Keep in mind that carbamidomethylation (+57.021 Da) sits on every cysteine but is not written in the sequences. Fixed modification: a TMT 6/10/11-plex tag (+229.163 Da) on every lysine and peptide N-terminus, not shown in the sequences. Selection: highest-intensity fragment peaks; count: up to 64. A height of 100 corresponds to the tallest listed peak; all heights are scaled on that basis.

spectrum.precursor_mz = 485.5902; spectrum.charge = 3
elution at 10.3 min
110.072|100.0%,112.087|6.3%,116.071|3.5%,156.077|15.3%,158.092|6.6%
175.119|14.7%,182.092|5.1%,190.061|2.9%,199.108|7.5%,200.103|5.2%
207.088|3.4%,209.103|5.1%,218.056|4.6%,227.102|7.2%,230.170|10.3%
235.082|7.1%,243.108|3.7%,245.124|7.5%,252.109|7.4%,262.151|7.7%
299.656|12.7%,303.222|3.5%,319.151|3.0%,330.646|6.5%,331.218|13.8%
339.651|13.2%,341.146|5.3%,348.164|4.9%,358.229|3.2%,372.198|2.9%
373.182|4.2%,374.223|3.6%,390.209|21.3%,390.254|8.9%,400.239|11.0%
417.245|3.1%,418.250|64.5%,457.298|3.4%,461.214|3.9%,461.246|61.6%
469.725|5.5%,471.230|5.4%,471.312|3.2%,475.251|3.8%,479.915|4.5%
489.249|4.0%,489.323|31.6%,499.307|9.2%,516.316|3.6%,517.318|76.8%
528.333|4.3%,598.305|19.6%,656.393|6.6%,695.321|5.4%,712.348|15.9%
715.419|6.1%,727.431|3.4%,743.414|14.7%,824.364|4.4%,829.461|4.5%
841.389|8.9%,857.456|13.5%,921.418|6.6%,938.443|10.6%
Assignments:
175.12,y1
262.15,y2
390.21,y3
461.25,y4
598.31,y5
299.66,y5^2
712.35,y6
841.39,y7
938.44,y8
469.73,y8^2
331.22,b1
418.25,b2
517.32,b3
743.41,b5
857.46,b6
158.09,y1-NH3
245.12,y2-NH3
372.20,y3-H2O
373.18,y3-NH3
695.32,y6-NH3
348.16,y6-NH3^2
824.36,y7-NH3
921.42,y8-NH3
461.21,y8-NH3^2
400.24,b2-H2O
499.31,b3-H2O
489.25,b7-NH3^2
303.22,a1
390.25,a2
489.32,a3
715.42,a5
829.46,a6
479.92,precursor-NH3^3
199.11,int(PE-CO)
200.10,int(AQ)
209.10,int(HA)
227.10,int(PE)
252.11,int(NH)
341.15,int(PEN)
110.07,H immonium
112.09,R-NH3 immonium
230.17,tag ion
Sequence: TSVPENHAQSR
P(correct): 99%
Mods: only the fixed ones
Monoisotopic mass: 1453.7476 Da
Precursor mass error: +0.8 ppm
Bond coverage: 10 of 10
From protein: Serine/arginine repetitive matrix protein 2 (SRRM2, Q9UQ35)
Protein positions: 2170-2180
Order taken from the database: none

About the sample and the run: Material from Homo sapiens was analysed. Sample details: strain: A549; material: cells; time: 3 days after transfection; medium: DMEM with 10% fetal calf serum; mixed conditions: siControl and siKMT9alpha knock-down, 4 replicates each. Proteolysis: trypsin. MS instrument: Q Exactive | fragmentation: HCD.